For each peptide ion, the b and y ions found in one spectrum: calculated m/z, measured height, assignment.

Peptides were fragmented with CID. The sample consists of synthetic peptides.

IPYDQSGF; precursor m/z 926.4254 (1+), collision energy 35
{374.207, 70} = b(3)|{438.198, 60} = y(4)
{489.234, 310} = b(4)|{553.225, 100} = y(5)
{617.293, 509} = b(5)|{704.325, 280} = b(6)
{716.289, 110} = y(6)|{761.346, 190} = b(7)
{813.341, 999} = y(7)

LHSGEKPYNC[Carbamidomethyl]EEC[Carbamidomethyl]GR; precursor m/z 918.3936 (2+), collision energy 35
{338.182, 10} = b(3)|{392.171, 30} = y(3)
{521.214, 40} = y(4)|{524.246, 100} = b(5)
{650.256, 20} = y(5)|{652.341, 150} = b(6)
{749.394, 20} = b(7)|{793.322, 370} = y(13)++
{802.827, 10} = b(13)++|{810.287, 30} = y(6)
{831.338, 10} = b(14)++|{861.852, 160} = y(14)++
{924.330, 20} = y(7)|{1026.500, 20} = b(9)
{1087.393, 30} = y(8)|{1184.446, 999} = y(9)
{1186.531, 10} = b(10)|{1312.541, 190} = y(10)
{1315.574, 20} = b(11)|{1441.583, 10} = y(11)
{1444.616, 50} = b(12)|{1498.605, 100} = y(12)
{1585.637, 110} = y(13)|{1604.647, 20} = b(13)
{1661.668, 20} = b(14)

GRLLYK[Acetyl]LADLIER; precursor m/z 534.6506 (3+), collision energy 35
{175.119, 30} = y(1)|{265.668, 10} = y(4)++
{304.162, 180} = y(2)|{358.701, 70} = y(6)++
{387.237, 460} = b(6)++|{415.243, 70} = y(7)++
{417.246, 370} = y(3)|{440.298, 20} = b(4)
{443.779, 779} = b(7)++|{479.298, 999} = b(8)++
{500.295, 50} = y(8)++|{530.330, 80} = y(4)
{581.827, 20} = y(9)++|{593.353, 629} = b(10)++
{603.361, 40} = b(5)|{645.357, 579} = y(5)
{649.895, 290} = b(11)++|{714.417, 180} = b(12)++
{716.394, 410} = y(6)|{773.467, 100} = b(6)
{829.478, 210} = y(7)|{886.551, 70} = b(7)
{1072.615, 10} = b(9)

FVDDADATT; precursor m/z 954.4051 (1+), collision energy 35
{362.171, 10} = b(3)|{477.198, 40} = b(4)
{548.235, 100} = b(5)|{593.241, 10} = y(6)
{663.262, 190} = b(6)|{708.268, 30} = y(7)
{734.299, 579} = b(7)|{807.337, 70} = y(8)
{835.347, 999} = b(8)

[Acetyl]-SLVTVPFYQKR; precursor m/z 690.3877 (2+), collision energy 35
{243.134, 40} = b(2)|{342.202, 80} = b(3)
{419.732, 70} = y(6)++|{443.250, 80} = b(4)
{469.266, 20} = y(7)++|{519.790, 60} = y(8)++
{569.324, 60} = y(9)++|{594.336, 20} = y(4)
{625.866, 20} = y(10)++|{741.404, 20} = y(5)
{838.457, 999} = y(6)|{937.525, 120} = y(7)
{1038.573, 190} = y(8)|{1137.641, 10} = y(9)

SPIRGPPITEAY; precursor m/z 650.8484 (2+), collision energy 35
{253.118, 60} = y(2)|{382.161, 20} = y(3)
{454.277, 80} = b(4)|{460.272, 40} = b(9)++
{483.209, 80} = y(4)|{502.264, 20} = y(9)++
{511.299, 50} = b(5)|{524.793, 370} = b(10)++
{560.311, 999} = b(11)++|{607.332, 10} = y(11)++
{608.352, 20} = b(6)|{693.345, 10} = y(6)
{790.398, 40} = y(7)|{818.488, 290} = b(8)
{847.420, 40} = y(8)|{919.536, 110} = b(9)
{1003.521, 10} = y(9)|{1048.579, 120} = b(10)
{1119.616, 40} = b(11)

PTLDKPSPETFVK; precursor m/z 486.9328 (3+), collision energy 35
{147.113, 20} = y(1)|{199.108, 100} = b(2)
{246.181, 20} = y(2)|{312.192, 20} = b(3)
{326.687, 30} = b(6)++|{360.700, 170} = y(6)++
{370.203, 40} = b(7)++|{393.250, 20} = y(3)
{404.216, 10} = y(7)++|{427.219, 60} = b(4)
{452.742, 130} = y(8)++|{494.297, 40} = y(4)
{516.790, 140} = y(9)++|{533.774, 20} = b(10)++
{555.314, 60} = b(5)|{574.303, 150} = y(10)++
{607.309, 80} = b(11)++|{623.340, 50} = y(5)
{630.845, 989} = y(11)++|{652.366, 20} = b(6)
{656.843, 20} = b(12)++|{681.369, 999} = y(12)++
{720.393, 170} = y(6)|{739.398, 40} = b(7)
{807.425, 40} = y(7)|{904.477, 230} = y(8)

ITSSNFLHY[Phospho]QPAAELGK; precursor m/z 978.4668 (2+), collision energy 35
{302.171, 10} = b(3)|{317.218, 150} = y(3)
{389.203, 10} = b(4)|{407.227, 30} = y(8)++
{446.261, 160} = y(4)|{450.732, 10} = b(8)++
{503.246, 60} = b(5)|{517.298, 180} = y(5)
{528.742, 20} = y(9)++|{572.247, 20} = b(9)++
{588.335, 60} = y(6)|{597.271, 70} = y(10)++
{636.276, 40} = b(10)++|{650.314, 70} = b(6)
{653.813, 40} = y(11)++|{684.803, 70} = b(11)++
{685.388, 959} = y(7)|{720.321, 70} = b(12)++
{727.347, 130} = y(12)++|{755.840, 70} = b(13)++
{763.398, 90} = b(7)|{784.369, 220} = y(13)++
{813.446, 210} = y(8)|{820.361, 170} = b(14)++
{827.885, 270} = y(14)++|{871.401, 609} = y(15)++
{876.903, 100} = b(15)++|{900.457, 340} = b(8)
{905.414, 200} = b(16)++|{921.925, 240} = y(16)++
{1056.476, 500} = y(9)|{1143.487, 310} = b(9)
{1193.535, 639} = y(10)|{1271.546, 999} = b(10)
{1306.619, 300} = y(11)|{1368.598, 60} = b(11)
{1439.635, 250} = b(12)|{1453.688, 150} = y(12)
{1510.673, 360} = b(13)|{1567.730, 40} = y(13)
{1639.715, 370} = b(14)|{1654.762, 20} = y(14)
{1741.795, 20} = y(15)|{1752.799, 200} = b(15)
{1809.821, 60} = b(16)

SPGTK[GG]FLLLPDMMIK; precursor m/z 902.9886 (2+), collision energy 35
{260.197, 10} = y(2)|{343.161, 20} = b(4)
{391.237, 50} = y(3)|{424.224, 20} = y(7)++
{480.766, 30} = y(8)++|{522.278, 160} = y(4)
{536.313, 10} = b(9)++|{537.309, 20} = y(9)++
{584.840, 30} = b(10)++|{585.299, 110} = b(5)
{610.843, 30} = y(10)++|{637.305, 80} = y(5)
{642.353, 30} = b(11)++|{707.874, 80} = b(12)++
{731.912, 100} = y(11)++|{732.367, 150} = b(6)
{734.358, 999} = y(6)|{773.394, 90} = b(13)++
{782.435, 110} = y(12)++|{810.946, 310} = y(13)++
{829.936, 80} = b(14)++|{845.452, 480} = b(7)
{847.442, 559} = y(7)|{859.473, 390} = y(14)++
{958.536, 300} = b(8)|{960.526, 380} = y(8)
{1071.620, 529} = b(9)|{1073.610, 250} = y(9)
{1168.672, 40} = b(10)|{1220.678, 290} = y(10)
{1283.699, 100} = b(11)|{1414.740, 40} = b(12)
{1462.816, 80} = y(11)|{1545.780, 30} = b(13)
{1563.864, 20} = y(12)|{1620.885, 40} = y(13)
{1658.865, 40} = b(14)

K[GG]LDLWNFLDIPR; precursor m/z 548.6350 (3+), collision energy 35
{272.172, 120} = y(2)|{307.187, 90} = y(5)++
{356.229, 30} = b(2)|{380.721, 100} = y(6)++
{385.256, 220} = y(3)|{437.743, 120} = y(7)++
{442.735, 110} = b(6)++|{471.256, 20} = b(3)
{500.283, 999} = y(4)|{516.269, 529} = b(7)++
{530.782, 30} = y(8)++|{572.811, 310} = b(8)++
{584.340, 60} = b(4)|{613.367, 649} = y(5)
{630.325, 190} = b(9)++|{644.838, 10} = y(10)++
{686.867, 160} = b(10)++|{760.435, 150} = y(6)
{770.420, 120} = b(5)|{874.478, 30} = y(7)
{884.462, 120} = b(6)|{1031.531, 80} = b(7)

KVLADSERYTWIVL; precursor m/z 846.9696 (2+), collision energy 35
{527.319, 30} = b(5)|{582.306, 20} = b(10)++
{631.381, 20} = y(5)|{675.346, 250} = b(11)++
{731.888, 779} = b(12)++|{733.388, 20} = y(12)++
{743.393, 20} = b(7)|{781.422, 999} = b(13)++
{782.922, 20} = y(13)++|{899.495, 20} = b(8)
{950.546, 20} = y(7)|{1062.558, 20} = b(9)
{1163.605, 50} = b(10)|{1166.620, 50} = y(9)
{1281.647, 20} = y(10)|{1349.685, 40} = b(11)
{1352.684, 20} = y(11)|{1462.769, 30} = b(12)
{1465.769, 30} = y(12)|{1564.837, 20} = y(13)

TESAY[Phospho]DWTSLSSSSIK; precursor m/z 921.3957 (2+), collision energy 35
{318.130, 30} = b(3)|{347.229, 90} = y(3)
{389.167, 30} = b(4)|{404.724, 20} = y(8)++
{434.261, 90} = y(4)|{455.248, 10} = y(9)++
{521.293, 230} = y(5)|{548.288, 10} = y(10)++
{605.801, 40} = y(11)++|{608.325, 749} = y(6)
{632.196, 90} = b(5)|{721.409, 320} = y(7)
{727.316, 80} = y(12)++|{747.223, 190} = b(6)
{762.835, 50} = y(13)++|{806.351, 669} = y(14)++
{808.441, 999} = y(8)|{870.872, 90} = y(15)++
{909.489, 539} = y(9)|{933.303, 70} = b(7)
{1034.350, 170} = b(8)|{1095.568, 340} = y(10)
{1121.382, 70} = b(9)|{1210.595, 460} = y(11)
{1234.466, 170} = b(10)|{1321.498, 90} = b(11)
{1408.530, 20} = b(12)|{1453.625, 290} = y(12)
{1495.562, 20} = b(13)|{1524.662, 140} = y(13)
{1582.594, 110} = b(14)|{1611.694, 130} = y(14)
{1695.679, 60} = b(15)